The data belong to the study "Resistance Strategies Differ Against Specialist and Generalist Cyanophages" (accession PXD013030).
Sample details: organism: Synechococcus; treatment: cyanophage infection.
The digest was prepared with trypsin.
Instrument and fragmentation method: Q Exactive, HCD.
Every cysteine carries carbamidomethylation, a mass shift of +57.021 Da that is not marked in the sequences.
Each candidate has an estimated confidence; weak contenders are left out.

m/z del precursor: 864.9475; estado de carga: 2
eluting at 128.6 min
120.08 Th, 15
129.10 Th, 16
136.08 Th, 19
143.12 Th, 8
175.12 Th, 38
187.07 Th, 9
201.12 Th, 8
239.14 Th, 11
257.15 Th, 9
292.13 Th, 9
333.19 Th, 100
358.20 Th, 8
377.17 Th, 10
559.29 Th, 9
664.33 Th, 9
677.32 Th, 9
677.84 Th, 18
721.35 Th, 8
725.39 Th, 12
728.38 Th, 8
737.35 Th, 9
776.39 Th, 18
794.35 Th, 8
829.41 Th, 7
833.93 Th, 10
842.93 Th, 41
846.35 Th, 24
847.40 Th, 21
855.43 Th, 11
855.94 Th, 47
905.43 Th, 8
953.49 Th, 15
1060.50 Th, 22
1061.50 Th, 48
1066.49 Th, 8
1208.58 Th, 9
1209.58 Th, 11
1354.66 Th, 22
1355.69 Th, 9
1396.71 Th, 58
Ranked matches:
1) (ac)-TLTPNRVEVAASDSAR: 99%
Modified residues: acetylation on the N-terminus | Molecular formula: C71H121N23O27 | Calculated monoisotopic mass: 1727.8802 Da | Intensity explained: 50% | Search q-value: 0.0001 | Neutral mass: 1727.880 Da | Residues whose order the peaks leave open: T1-L2, P4-R6, A10-D13, S14-A15
Ion assignments: 175.12: y1, 333.19: y3, 677.32: y7, 776.39: y8, 905.43: y9, 257.15: b2, 358.20: b3, 725.39: b6, 953.49: b8, 1396.71: b13, 1354.66: y13-NH3, 677.84: y13-NH3 2+, 239.14: b2-H2O, 855.94: precursor-H2O 2+